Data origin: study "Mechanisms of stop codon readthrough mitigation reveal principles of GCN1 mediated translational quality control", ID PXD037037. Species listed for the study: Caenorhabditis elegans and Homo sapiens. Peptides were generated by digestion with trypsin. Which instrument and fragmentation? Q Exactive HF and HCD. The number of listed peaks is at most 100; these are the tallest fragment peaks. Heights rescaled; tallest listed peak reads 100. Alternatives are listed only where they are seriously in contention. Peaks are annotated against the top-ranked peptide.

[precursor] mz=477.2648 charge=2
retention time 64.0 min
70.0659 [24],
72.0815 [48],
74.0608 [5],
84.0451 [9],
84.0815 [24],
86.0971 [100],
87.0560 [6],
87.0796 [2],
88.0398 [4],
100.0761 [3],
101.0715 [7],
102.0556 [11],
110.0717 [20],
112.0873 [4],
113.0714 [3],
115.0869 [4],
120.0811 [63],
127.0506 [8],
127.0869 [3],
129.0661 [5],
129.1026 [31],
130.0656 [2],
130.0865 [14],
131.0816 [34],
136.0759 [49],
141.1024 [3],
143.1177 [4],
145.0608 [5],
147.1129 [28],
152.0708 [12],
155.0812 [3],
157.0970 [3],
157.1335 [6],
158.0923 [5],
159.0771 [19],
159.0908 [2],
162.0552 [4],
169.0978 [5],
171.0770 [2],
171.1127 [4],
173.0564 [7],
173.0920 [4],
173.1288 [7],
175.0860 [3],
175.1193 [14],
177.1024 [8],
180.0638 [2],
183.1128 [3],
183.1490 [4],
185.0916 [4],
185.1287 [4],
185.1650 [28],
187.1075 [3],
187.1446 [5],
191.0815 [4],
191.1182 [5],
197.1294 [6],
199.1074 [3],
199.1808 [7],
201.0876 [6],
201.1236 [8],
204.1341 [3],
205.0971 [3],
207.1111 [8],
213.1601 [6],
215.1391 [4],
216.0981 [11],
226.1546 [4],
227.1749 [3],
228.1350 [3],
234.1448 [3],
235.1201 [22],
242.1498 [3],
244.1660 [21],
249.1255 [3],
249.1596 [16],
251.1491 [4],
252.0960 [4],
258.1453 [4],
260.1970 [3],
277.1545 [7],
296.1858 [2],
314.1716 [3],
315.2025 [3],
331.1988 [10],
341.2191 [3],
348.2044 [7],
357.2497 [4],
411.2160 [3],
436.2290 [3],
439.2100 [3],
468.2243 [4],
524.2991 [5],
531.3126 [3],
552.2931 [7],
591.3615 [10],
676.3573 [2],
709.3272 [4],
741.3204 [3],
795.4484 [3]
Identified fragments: L/I immonium at 86.0971, F immonium at 120.0811, a2 at 131.0816, y1-H2O at 129.1026, y1 at 147.1129, K-NH3 immonium at 84.0815, P immonium at 70.0659, y2 at 244.1660, H immonium at 110.0717, b2 at 159.0771, y1-NH3 at 130.0865, b3 at 216.0981, y5 at 591.3615, PHL internal at 348.2044, y2-H2O at 226.1546, y3 at 357.2497, y7 at 795.4484, GFPH internal at 439.2100, y5^2 at 296.1858
First choice: SAGFPHLPK
Match confidence: very likely, 95%
Close rivals: none close
PTMs: none
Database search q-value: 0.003